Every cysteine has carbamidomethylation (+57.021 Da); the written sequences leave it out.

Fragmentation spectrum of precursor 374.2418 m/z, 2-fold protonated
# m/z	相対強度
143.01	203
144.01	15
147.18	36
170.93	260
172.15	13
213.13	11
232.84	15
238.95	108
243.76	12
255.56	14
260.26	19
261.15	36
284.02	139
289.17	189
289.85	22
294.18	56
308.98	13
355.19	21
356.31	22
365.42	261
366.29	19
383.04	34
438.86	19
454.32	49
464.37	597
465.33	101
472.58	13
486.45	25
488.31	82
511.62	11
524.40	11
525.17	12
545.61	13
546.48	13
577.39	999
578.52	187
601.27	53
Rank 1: GLIVAFK
Probability correct: 98%
Competing matches: -
PTMs: none
Formula: C37H62N8O8
Calculated mass: 746.4691 Da
Precursor error: -0.0 ppm
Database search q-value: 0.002
Measured neutral mass: 746.469 Da
Order not shown by the fragments: G1-L2, V4-A5
Matched peaks: 147.18 is y1, 294.18 is y2, 464.37 is y4, 577.39 is y5, 289.17 is y5++, 170.93 is b2, 284.02 is b3, 454.32 is b5, 601.27 is b6, 143.01 is a2, 355.19 is a4, 465.33 is y4 isotope, 578.52 is y5 isotope

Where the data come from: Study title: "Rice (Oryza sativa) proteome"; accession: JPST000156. Species: Oryza sativa. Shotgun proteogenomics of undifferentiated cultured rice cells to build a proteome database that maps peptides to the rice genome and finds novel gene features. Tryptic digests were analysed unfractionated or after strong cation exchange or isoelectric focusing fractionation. The sample: material: undifferentiated cultured cells; extract: tryptic digest. Protein cleavage by trypsin. Instrument used: LTQ Orbitrap. Fragments were measured at unit resolution, so match them within 0.5 m/z.